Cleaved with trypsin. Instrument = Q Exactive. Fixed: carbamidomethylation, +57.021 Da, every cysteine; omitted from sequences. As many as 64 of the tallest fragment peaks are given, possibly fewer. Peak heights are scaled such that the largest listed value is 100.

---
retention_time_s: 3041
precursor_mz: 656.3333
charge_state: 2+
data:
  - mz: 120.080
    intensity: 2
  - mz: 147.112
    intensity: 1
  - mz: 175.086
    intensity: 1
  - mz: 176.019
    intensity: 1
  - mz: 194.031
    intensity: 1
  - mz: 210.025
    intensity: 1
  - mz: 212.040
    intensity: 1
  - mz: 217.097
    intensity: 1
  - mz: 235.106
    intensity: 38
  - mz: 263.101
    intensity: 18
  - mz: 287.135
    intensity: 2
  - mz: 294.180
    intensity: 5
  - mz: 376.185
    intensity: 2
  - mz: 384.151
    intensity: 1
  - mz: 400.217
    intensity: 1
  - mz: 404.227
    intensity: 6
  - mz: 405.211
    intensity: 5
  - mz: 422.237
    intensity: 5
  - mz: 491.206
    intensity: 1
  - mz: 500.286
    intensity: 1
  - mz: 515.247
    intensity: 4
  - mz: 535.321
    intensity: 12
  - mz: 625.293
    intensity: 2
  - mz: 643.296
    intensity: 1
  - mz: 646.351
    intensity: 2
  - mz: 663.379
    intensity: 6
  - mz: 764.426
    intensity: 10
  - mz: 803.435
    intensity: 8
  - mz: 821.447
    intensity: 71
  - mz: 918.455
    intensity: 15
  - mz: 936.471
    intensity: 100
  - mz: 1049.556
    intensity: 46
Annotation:
120.080,F immonium
147.112,y1
235.106,a2
263.101,b2
287.135,int(GTQ)
294.180,y2
376.185,b3
400.217,int(GTQL)
404.227,y3-H2O
405.211,y3-NH3
422.237,y3
491.206,b4
535.321,y4
646.351,y5-NH3
663.379,y5
764.426,y6
803.435,y7-H2O
821.447,y7
918.455,y8-H2O
936.471,y8
1049.556,y9
Peptide candidates:
* DFLDGTQLQFK (prob. 99%)
PTMs: none
Chemical formula: C60H90N14O19
Precursor error: +1.1 ppm
Explained intensity: 96%
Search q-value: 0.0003
Precursor neutral mass: 1310.652 Da
Order taken from the database: D1-F2